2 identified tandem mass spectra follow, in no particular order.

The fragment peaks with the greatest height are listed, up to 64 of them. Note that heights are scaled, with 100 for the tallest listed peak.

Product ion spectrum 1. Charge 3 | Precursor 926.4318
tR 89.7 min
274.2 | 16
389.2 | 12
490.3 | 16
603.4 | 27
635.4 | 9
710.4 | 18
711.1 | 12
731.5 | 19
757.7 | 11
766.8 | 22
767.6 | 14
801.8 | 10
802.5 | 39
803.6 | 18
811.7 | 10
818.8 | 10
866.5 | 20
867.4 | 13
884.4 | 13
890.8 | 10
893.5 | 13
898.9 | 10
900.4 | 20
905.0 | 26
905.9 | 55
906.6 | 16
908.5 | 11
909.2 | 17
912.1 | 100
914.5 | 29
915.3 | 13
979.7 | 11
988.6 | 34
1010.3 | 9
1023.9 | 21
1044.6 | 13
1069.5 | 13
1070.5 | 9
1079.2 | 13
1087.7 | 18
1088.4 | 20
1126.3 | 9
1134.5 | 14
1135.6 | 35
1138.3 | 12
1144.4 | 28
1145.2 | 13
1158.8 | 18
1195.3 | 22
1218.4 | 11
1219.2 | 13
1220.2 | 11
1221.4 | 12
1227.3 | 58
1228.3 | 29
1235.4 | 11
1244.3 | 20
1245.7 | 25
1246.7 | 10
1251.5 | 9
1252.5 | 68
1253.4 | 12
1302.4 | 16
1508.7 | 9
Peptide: YC[+57.0215]GQLQM[+15.9949]IQEQISNLEAQITDVR + an aluminium ion in place of three protons (+23.958 Da) (site open) [90%]
Source protein: Keratin, type I cytoskeletal 9 (KRT9, P35527)
Location: 405-427
Measured neutral mass: 2776.274 Da
Peak assignments: 274.2 = y2+, 389.2 = y3+, 490.3 = y4+, 603.4 = y5+, 731.5 = y6+, 802.5 = y7+, 1044.6 = y9+, 1245.7 = y11+, 884.4 = y15++, 1227.3 = y21++, 710.4 = b11++, 766.8 = b12++, 988.6 = b16++, 1023.9 = b17++, 1195.3 = b20++, 1252.5 = b21++, 1302.4 = b22++, 803.6 = y7+ M+1, 1246.7 = y11+ M+1

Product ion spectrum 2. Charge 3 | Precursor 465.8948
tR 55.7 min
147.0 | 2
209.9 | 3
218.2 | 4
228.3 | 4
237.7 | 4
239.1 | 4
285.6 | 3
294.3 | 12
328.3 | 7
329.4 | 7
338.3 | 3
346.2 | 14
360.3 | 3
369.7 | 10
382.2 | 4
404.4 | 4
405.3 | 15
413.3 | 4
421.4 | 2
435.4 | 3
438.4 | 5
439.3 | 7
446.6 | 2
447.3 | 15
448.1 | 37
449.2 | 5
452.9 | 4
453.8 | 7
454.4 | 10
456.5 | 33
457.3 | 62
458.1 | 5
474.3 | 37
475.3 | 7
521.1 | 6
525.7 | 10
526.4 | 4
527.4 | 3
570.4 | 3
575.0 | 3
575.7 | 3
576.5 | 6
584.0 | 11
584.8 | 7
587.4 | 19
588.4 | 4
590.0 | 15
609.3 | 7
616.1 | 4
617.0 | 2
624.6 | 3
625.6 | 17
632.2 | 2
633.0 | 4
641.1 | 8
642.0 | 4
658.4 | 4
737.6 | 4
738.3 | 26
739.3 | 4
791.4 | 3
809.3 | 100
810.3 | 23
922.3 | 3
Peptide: LNDLEEALQQAK plus an aluminium ion in place of three protons (+23.958 Da), site not determined [90%]
Source protein: Keratin, type II cytoskeletal 2 epidermal (KRT2, P35908)
Location: 442-453
Measured neutral mass: 1394.663 Da
Peak assignments: 218.2 = y2+, 346.2 = y3+, 474.3 = y4+, 587.4 = y5+, 294.3 = y5++, 658.4 = y6+, 738.3 = b6+, 369.7 = b6++, 809.3 = b7+, 405.3 = b7++, 525.7 = b9++, 590.0 = b10++, 625.6 = b11++, 328.3 = y3-H2O+, 457.3 = y4-NH3+, 570.4 = y5-NH3+, 456.5 = b4+ or y4-H2O+, 475.3 = y4+ M+1, 588.4 = y5+ M+1, 739.3 = b6+ M+1, 810.3 = b7+ M+1

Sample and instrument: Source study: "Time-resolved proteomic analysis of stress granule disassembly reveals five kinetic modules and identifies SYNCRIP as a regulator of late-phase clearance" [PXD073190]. Sampled organism(s): Homo sapiens. The digestion used trypsin. Acquisition: CID on LTQ Orbitrap. Fragment m/z values are accurate only to about 0.5.